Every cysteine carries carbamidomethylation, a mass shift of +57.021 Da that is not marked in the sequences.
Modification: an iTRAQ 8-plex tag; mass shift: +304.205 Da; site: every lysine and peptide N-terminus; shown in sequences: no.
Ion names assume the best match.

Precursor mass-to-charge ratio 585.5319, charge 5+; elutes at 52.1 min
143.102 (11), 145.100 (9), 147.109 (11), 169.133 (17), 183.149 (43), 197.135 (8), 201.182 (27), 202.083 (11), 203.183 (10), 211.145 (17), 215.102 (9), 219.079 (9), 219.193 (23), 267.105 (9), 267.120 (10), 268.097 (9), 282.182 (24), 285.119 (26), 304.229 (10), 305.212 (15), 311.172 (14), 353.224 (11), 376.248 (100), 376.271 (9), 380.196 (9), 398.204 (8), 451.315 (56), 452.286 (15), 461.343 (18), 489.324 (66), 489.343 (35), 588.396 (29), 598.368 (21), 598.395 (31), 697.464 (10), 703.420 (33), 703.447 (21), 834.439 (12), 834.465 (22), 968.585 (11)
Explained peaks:
  451.315 y1
  598.395 y2
  697.464 y3
  968.585 y6
  376.248 b1
  489.343 b2
  588.396 b3
  703.420 b4
  834.465 b5
  461.343 a2
  183.149 internal PI-CO
  202.083 internal SN
  211.145 internal PI
  215.102 internal VN[Deamidated]
  282.182 internal PIA
  311.172 internal NPV
  398.204 internal SNPV
  305.212 whole tag
Rank 1: ALVN[Deamidated]MISNPVNSTVPIAAEVFK
Probability correct: 90%
PTMs: deamidation on N4
Molecular formula: C118[13C]14H219N31[15N]2O38S
Precursor error: -4.1 ppm
Bond coverage: 9 of 21
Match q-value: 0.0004
Neutral mass: 2922.623 Da
Order not shown by the fragments: I6-I16, A17-E19

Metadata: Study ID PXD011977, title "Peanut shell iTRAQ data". In terms of species, the sample is from Arachis hypogaea. Recorded for this sample: run type: fraction series; material: shell; extract: high-pH reversed-phase peptide fraction; itraq channels: mixed treatment conditions. Protease for the digest: trypsin. The instrument in this experiment was TripleTOF 5600.